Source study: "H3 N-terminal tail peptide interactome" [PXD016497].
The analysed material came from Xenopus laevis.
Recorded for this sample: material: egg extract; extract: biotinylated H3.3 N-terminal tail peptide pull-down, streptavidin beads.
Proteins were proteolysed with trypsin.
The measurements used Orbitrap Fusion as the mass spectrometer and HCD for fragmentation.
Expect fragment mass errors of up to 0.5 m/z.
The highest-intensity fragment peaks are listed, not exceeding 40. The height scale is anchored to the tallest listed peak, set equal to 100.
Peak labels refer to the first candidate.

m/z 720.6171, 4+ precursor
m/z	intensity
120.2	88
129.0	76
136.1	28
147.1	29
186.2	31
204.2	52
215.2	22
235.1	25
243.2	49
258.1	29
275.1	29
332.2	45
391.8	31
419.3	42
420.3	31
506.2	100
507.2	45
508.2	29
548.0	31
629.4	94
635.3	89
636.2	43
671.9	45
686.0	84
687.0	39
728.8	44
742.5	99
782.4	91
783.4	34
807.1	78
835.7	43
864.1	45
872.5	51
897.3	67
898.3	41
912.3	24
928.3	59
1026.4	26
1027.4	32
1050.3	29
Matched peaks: -
Leading candidate: no confident match
Neutral mass: 2878.439 Da